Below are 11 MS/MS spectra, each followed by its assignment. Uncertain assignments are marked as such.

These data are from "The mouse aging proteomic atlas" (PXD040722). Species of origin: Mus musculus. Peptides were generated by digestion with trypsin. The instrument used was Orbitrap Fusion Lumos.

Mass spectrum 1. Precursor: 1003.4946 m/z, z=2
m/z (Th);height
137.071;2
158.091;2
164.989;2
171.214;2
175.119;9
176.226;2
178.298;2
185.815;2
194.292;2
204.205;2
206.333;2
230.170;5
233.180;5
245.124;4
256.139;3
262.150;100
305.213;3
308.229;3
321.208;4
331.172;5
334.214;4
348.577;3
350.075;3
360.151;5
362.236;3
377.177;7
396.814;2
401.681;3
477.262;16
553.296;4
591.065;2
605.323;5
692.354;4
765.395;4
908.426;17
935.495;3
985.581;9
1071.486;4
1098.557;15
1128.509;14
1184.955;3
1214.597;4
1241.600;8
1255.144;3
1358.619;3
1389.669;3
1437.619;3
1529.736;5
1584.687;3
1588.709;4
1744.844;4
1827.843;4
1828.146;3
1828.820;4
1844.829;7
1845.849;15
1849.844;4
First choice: [+304.2071]-GDQSTDYGIFQIN[+0.9840]SR
Chance of being right: 0.99
Chemical formula: C80[13C]7H133N21[15N]2O31; Monoisotopic mass: 2004.9713 Da; Explained intensity: 63%; Bond coverage: 11 of 14; From protein: Lysozyme C-2 (Lyz2, P08905); Position in protein: 66-80
Ions assigned: y1-NH3 158.091; y1 175.119; y2-NH3 245.124; y2 262.150; cleaved tag 305.213; y3-NH3 360.151; b1 362.236; y3 377.177; b2 477.262; b3 605.323; b4 692.354; y6 765.395; b6 908.426; y8 935.495; b7 1071.486; y9 1098.557; b8 1128.509; b9 1241.600; y13 1529.736; b13 1744.844

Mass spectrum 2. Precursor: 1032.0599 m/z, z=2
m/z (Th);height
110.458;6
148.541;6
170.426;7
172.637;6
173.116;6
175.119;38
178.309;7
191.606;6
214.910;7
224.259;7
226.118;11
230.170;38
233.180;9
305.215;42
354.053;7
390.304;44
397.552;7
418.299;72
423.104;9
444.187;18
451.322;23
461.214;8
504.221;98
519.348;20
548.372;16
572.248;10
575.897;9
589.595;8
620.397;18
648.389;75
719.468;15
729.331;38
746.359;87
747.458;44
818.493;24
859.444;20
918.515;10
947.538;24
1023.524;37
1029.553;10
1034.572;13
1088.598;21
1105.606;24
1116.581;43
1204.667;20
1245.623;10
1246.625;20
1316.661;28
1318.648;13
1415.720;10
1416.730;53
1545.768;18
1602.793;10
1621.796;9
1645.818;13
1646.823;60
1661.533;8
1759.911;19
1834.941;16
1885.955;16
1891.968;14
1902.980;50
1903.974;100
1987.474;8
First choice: [+304.2071]-LTEVAESAVIPQW[+31.9898]QR
Chance of being right: 0.85
Could also be: something unlisted - 0.15
Chemical formula: C85[13C]7H148N22[15N]2O29; Monoisotopic mass: 2062.1020 Da; Explained intensity: 56%; Bond coverage: 11 of 14; From protein: Alanine--tRNA ligase, mitochondrial (Aars2, Q14CH7); Position in protein: 822-836
Ions assigned: y1 175.119; internal-PQ 226.118; cleaved tag 305.215; a1 390.304; b1 418.299; internal-PQW[+31.9898] 444.187; y3-NH3 504.221; b2 519.348; internal-PQW[+31.9898]Q 572.248; a3 620.397; b3 648.389; a4 719.468; y5-NH3 729.331; y5 746.359; b4 747.458; b5 818.493; y6 859.444; b6 947.538; y8 1029.553; b7 1034.572; b8 1105.606; y9 1116.581; b9 1204.667; y10 1245.623; y11 1316.661; y12 1415.720; y14 1645.818

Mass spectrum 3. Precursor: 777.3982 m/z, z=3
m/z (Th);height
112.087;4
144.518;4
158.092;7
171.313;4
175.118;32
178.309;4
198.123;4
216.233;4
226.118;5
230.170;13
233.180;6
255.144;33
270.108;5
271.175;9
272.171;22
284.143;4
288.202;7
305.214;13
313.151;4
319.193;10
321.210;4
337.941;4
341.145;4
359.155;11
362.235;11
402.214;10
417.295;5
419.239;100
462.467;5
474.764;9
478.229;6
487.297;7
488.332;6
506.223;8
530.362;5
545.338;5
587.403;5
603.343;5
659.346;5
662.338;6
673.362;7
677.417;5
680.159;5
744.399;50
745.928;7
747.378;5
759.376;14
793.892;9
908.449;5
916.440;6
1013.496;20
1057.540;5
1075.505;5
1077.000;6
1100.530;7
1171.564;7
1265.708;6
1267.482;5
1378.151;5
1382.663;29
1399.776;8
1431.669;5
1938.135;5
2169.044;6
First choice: [+304.2071]-GW[+15.9949]LRDPNASPGDAGEQAIR
Chance of being right: 0.70
Could also be: something unlisted - 0.30
Ions assigned: imm R-NH3 112.087; y1-NH3 158.092; y1 175.118; internal-PGD 270.108; y2-NH3 271.175; y2 288.202; cleaved tag 305.214; internal-ASPG 313.151; internal-PGDA 341.145; b1 362.235; b5^2 474.764; y4 487.297; b9^2 659.346; y6 673.362; y7 744.399; b12^2 793.892; y9 916.440; y10 1013.496; y11 1100.530; y12 1171.564; y14 1382.663

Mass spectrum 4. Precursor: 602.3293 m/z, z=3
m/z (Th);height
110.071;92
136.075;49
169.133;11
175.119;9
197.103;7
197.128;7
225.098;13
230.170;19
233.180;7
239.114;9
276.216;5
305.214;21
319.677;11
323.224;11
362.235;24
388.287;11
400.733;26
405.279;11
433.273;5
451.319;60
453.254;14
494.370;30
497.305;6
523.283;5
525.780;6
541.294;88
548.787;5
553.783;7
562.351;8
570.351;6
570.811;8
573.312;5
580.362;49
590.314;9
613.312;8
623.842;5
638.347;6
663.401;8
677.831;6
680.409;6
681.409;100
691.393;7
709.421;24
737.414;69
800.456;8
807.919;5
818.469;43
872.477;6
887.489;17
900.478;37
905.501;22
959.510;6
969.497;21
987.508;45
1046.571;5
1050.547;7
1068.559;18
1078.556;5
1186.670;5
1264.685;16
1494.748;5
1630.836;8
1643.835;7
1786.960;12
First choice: no confident match

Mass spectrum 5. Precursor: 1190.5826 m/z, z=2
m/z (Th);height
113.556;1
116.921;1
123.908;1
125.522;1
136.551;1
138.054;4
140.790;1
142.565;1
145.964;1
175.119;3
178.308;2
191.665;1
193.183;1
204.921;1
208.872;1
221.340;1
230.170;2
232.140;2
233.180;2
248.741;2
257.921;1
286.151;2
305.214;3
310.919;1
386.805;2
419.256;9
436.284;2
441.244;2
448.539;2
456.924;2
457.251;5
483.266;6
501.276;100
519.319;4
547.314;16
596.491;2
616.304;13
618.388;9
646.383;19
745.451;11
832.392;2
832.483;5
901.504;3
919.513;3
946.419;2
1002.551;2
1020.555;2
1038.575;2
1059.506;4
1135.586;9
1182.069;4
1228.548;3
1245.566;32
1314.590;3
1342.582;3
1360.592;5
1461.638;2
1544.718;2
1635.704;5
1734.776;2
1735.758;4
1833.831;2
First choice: [+304.2071]-NQVVSSTN[+0.9840]GELNTDDPTAGR
Chance of being right: 0.99
Chemical formula: C90[13C]7H159N27[15N]2O40; Monoisotopic mass: 2379.1475 Da; Explained intensity: 83%; Bond coverage: 14 of 19; From protein: Casein kinase I isoform gamma-3 (Csnk1g3, Q8C4X2); Position in protein: 362-381
Ions assigned: y1 175.119; y2 232.140; y3-NH3 286.151; cleaved tag 305.214; b1 419.256; y5-H2O 483.266; y5 501.276; a2 519.319; b2 547.314; y6 616.304; a3 618.388; b3 646.383; b4 745.451; b5 832.483; b6-H2O 901.504; b6 919.513; y9 946.419; b7-H2O 1002.551; b7 1020.555; y10 1059.506; b8 1135.586; parent-NH3^2 1182.069; y12-NH3 1228.548; y12 1245.566; y13-H2O 1342.582; y13 1360.592; y14 1461.638; y16 1635.704; y17 1734.776; y18 1833.831

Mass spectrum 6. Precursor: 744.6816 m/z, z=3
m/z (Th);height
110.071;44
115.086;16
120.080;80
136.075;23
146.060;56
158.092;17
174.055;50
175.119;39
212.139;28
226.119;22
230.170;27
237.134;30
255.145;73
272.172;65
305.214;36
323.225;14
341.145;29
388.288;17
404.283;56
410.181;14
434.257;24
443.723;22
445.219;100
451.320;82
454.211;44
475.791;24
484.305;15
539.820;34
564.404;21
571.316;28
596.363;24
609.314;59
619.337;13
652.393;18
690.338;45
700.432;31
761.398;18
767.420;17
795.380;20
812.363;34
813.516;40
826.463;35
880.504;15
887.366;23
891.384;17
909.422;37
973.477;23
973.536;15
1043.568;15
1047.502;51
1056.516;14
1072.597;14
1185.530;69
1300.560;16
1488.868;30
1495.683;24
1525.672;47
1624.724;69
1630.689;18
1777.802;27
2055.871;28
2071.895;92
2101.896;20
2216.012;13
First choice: [+304.2071]-C[+45.9877]PRPQDFENGEFW[+3.9949]PR
Chance of being right: 0.40
Could also be: something unlisted - 0.60
Ions assigned: imm F 120.080; y1-NH3 158.092; y1 175.119; y2-NH3 255.145; y2 272.172; cleaved tag 305.214; internal-PQD 341.145; y3-NH3 445.219; b1 454.211; y4 609.314; b3-NH3 690.338; y6 795.380; b11^2 812.363; y7 909.422; b6 1047.502; y9 1185.530; y10 1300.560; y12 1525.672

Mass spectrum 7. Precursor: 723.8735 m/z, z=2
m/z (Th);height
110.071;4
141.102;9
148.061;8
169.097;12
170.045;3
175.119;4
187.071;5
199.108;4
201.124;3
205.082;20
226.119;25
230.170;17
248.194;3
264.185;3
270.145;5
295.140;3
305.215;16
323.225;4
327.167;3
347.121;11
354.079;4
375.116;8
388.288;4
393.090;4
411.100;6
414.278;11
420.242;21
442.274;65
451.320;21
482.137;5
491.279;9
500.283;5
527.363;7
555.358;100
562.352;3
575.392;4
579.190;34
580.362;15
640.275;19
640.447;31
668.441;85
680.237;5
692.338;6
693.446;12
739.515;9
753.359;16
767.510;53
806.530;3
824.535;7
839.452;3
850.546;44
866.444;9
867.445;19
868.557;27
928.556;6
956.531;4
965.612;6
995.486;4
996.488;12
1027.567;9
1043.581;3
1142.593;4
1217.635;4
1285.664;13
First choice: [+304.2071]-HLIVTPAGC[+45.9877]GE
Chance of being right: 0.90
From protein: Complement C3 (C3, P01027); Position in protein: 1002-1012
Ions assigned: imm H 110.071; internal-PA-CO 141.102; y1 148.061; internal-PA 169.097; y2-H2O 187.071; internal-TP 199.108; internal-VT 201.124; y2 205.082; internal-PAG 226.119; internal-TPA 270.145; cleaved tag 305.215; internal-TPAG 327.167; y3 354.079; internal-PAGC[+45.9877] 375.116; y4-H2O 393.090; y4 411.100; a1 414.278; b1 442.274; y5 482.137; a2 527.363; b2 555.358; y6 579.190; a3 640.447; b3 668.441; y7 680.237; a4 739.515; b4 767.510; b5-H2O 850.546; b5 868.557; b6 965.612

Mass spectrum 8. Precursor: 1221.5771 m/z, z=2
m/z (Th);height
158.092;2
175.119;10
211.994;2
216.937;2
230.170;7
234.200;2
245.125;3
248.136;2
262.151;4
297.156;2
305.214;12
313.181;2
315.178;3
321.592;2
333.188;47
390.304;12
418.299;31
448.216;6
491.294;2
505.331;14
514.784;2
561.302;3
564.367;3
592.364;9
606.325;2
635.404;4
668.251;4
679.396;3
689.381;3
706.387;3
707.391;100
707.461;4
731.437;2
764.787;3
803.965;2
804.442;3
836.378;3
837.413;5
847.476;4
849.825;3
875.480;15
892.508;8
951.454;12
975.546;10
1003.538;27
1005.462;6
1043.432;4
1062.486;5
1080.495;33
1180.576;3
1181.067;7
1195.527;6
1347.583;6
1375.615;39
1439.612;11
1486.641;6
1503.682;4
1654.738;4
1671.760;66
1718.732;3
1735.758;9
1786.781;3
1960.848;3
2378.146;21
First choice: [+304.2071]-LSSDPAQPM[+15.9949]DENEFIDASR
Chance of being right: 0.75
Could also be: [+304.2071]-LSSDPAQP[+15.9949]MDENEFIDASR - 0.25
The fragments leave the site open.
From protein: Catenin alpha-1 (Ctnna1, P26231); Position in protein: 598-616
Ions assigned (top candidate): y1-NH3 158.092; y1 175.119; y2-NH3 245.125; y2 262.151; internal-PAQ 297.156; cleaved tag 305.214; y3-H2O 315.178; y3 333.188; a1 390.304; b1 418.299; y4 448.216; b2 505.331; y5 561.302; a3 564.367; b3 592.364; a4 679.396; b4-H2O 689.381; b4 707.391; b5 804.442; y7 837.413; b6 875.480; y8 951.454; a7 975.546; b7 1003.538; y9-H2O 1062.486; y9 1080.495; y10 1195.527; y12-CH4SO 1375.615; y12 1439.612; y13-CH4SO 1503.682; y15-CH4SO 1671.760; y15-NH3 1718.732; y15 1735.758; y16-CH4SO 1786.781; y18-CH4SO 1960.848

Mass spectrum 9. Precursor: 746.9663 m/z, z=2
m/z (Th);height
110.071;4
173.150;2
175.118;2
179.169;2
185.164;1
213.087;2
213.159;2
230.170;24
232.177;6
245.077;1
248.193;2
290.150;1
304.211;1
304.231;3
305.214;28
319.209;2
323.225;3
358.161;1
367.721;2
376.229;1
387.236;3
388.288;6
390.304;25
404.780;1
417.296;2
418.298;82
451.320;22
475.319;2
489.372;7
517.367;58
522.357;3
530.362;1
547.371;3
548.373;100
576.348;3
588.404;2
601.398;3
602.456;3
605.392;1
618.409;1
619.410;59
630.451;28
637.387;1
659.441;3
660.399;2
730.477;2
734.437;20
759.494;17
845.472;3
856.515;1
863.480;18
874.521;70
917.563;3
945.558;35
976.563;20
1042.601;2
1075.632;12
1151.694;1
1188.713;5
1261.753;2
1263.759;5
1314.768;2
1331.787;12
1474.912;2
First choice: [+304.2071]-LVIEDAPK[+304.2071]
Chance of being right: 0.99
Chemical formula: C56[13C]14H119N11[15N]4O19; Monoisotopic mass: 1491.9158 Da; Explained intensity: 84%; Bond coverage: 7 of 7; From protein: Ankyrin-3 (Ank3, G5E8K5); Position in protein: 1898-1905
Ions assigned: internal-VI-CO 185.164; internal-VI 213.159; internal-ED 245.077; cleaved tag 305.214; internal-IED 358.161; y4^2 367.721; a1 390.304; b1 418.298; y1 451.320; a2 489.372; b2 517.367; y2-H2O 530.362; y2 548.373; y3-H2O 601.398; a3 602.456; y3 619.410; b3 630.451; y4 734.437; b4 759.494; y5-H2O 845.472; b5-H2O 856.515; y5 863.480; b5 874.521; a6 917.563; b6 945.558; y6 976.563; b7 1042.601; y7 1075.632

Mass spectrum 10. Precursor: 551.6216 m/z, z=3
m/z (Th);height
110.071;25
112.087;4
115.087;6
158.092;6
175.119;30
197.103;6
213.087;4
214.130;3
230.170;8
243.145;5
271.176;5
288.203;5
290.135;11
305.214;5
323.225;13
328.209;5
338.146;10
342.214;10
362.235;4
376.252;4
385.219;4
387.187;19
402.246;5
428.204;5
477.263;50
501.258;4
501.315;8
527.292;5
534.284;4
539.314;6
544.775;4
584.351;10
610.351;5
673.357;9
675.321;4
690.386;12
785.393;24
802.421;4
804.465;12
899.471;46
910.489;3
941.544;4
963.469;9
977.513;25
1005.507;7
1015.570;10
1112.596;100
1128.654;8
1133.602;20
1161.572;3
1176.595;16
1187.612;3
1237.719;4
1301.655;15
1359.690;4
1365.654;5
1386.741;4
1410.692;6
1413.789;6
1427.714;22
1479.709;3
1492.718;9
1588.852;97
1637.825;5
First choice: [+304.2071]-GDGRPW[+31.9898]M[+15.9949]VNIR
Chance of being right: 0.85
Could also be: something unlisted - 0.15
Chemical formula: C64[13C]7H114N20[15N]2O21S; Monoisotopic mass: 1651.8425 Da; Explained intensity: 49%; Bond coverage: 9 of 10; From protein: Complex I intermediate-associated protein 30, mitochondrial (Ndufaf1, Q9CWX2); Position in protein: 215-225
Ions assigned: imm R-NH3 112.087; y1-NH3 158.092; y1 175.119; y2-NH3 271.176; y2 288.203; cleaved tag 305.214; b1 362.235; y3-NH3 385.219; y3 402.246; b2 477.263; y4 501.315; b3 534.284; y5-CH4SO 584.351; b4-NH3 673.357; b4 690.386; y6-CH4SO 802.421; y7-CH4SO 899.471; y7 963.469; a6 977.513; b6 1005.507; y9-CH4SO 1112.596; y9 1176.595; b8-CH4SO 1187.612; b9-CH4SO 1301.655; b9 1365.654

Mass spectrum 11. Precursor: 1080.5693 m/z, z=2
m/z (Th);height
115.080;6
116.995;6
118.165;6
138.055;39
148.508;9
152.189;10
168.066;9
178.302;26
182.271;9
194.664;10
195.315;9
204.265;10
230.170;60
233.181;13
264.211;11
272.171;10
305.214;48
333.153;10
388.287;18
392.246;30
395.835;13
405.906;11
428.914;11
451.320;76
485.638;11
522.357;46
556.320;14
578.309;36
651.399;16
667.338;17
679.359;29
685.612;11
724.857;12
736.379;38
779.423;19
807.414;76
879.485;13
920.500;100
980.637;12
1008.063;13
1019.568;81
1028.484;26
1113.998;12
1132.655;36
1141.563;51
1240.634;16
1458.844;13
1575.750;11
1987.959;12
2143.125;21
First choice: [+304.2071]-SGETGALVLC[+45.9877]NNEAK[+304.2071]
Chance of being right: 0.90
From protein: Synaptophysin-like protein 2 (Sypl2, O89104); Position in protein: 57-71
Ions assigned: cleaved tag 305.214; b1 392.246; y1 451.320; y2 522.357; b3 578.309; y3 651.399; b4 679.359; b5 736.379; a6 779.423; b6 807.414; y5 879.485; b7 920.500; b8 1019.568; y6 1028.484; b9 1132.655; y7 1141.563; y8 1240.634